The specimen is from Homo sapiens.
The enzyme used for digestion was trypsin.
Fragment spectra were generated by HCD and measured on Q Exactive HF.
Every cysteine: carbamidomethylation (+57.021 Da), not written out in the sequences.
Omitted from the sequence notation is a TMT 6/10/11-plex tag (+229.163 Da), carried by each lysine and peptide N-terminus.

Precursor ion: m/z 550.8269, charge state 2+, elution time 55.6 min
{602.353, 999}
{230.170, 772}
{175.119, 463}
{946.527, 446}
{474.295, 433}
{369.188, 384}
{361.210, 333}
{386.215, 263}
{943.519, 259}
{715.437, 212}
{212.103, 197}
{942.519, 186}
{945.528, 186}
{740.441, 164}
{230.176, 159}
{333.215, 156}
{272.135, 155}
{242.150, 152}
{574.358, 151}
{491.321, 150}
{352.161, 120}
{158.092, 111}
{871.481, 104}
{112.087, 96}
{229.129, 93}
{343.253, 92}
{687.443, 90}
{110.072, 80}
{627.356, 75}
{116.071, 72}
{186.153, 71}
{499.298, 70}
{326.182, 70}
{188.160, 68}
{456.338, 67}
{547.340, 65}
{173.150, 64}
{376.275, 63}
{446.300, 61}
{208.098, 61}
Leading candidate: MLQIPNR (almost certain)
Chemical formula: C45[13C]4H86N13[15N]O12S
Explained intensity: 68%
From protein: Large ribosomal subunit protein bL17m (MRPL17, Q9NRX2)
Protein's organism: Homo sapiens
Precursor neutral mass: 1099.639 Da
Residues the ladder does not order: P5-N6
Annotated peaks:
112.087  immonium R-NH3
158.092  y1-NH3
175.119  y1
212.103  int(PN)
230.170  whole tag
242.150  int(LQ)
272.135  y2-NH3
333.215  a1
361.210  b1
369.188  y3-NH3
386.215  y3
446.300  a2
474.295  b2
499.298  y4
574.358  a3
602.353  b3
627.356  y5
687.443  a4
715.437  b4
740.441  y6